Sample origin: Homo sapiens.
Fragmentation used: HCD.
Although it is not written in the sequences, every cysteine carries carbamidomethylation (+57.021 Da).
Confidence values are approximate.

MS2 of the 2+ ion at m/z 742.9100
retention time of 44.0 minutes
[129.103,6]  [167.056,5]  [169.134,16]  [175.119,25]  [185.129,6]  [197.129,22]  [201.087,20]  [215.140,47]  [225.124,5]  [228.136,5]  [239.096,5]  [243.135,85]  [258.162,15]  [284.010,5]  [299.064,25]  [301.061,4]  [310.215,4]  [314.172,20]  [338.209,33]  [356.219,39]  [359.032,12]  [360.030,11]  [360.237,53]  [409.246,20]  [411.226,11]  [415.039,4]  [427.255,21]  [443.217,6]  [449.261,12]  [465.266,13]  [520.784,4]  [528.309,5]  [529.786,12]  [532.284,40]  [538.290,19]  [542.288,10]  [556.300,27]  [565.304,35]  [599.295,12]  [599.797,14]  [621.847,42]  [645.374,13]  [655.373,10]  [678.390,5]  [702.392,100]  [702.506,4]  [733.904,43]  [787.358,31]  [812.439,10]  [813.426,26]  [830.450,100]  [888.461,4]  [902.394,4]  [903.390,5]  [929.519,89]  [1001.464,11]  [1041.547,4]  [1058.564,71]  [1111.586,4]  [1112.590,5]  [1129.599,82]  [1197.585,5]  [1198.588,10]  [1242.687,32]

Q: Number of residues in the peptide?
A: Peptide length = 14 residues.

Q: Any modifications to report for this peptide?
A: No.

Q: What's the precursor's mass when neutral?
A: 1483.805 Da. Working: subtract the proton mass 1.00728 from the m/z, then multiply by 2.

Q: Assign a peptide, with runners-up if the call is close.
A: ELLAEVQGLGDGKR - 99%

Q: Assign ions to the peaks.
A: {"830.450": "y(8)", "702.392": "y(7)", "929.519": "y(9)", "243.135": "b(2)", "1129.599": "y(11)", "1058.564": "y(10)", "360.237": "y(3)", "215.140": "a(2)", "733.904": "precursor-H2O 2+", "621.847": "y(12) 2+", "532.284": "y(5)", "356.219": "b(3)", "565.304": "y(11) 2+", "338.209": "b(3)-H2O", "1242.687": "y(12)", "556.300": "b(5)", "813.426": "y(8)-NH3", "175.119": "y(1)", "427.255": "b(4)", "201.087": "AE internal", "409.246": "b(4)-H2O", "314.172": "LAE internal", "538.290": "b(5)-H2O", "465.266": "y(9) 2+", "645.374": "y(6)", "529.786": "y(10) 2+", "812.439": "y(8)-H2O", "655.373": "b(6)", "185.129": "LA internal", "228.136": "VQ internal", "678.390": "y(13) 2+", "528.309": "a(5)", "225.124": "b(2)-H2O", "1112.590": "y(11)-H2O iso1", "1041.547": "y(10)-NH3", "1111.586": "y(11)-H2O", "520.784": "y(10)-H2O 2+"}

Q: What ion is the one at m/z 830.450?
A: The peak at m/z 830.450 belongs to y(8), i.e. the last 8 residues (QGLGDGKR), charge 1+.

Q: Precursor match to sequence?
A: The calculated m/z equals 742.9070; accordingly, the error equals +4.0 ppm.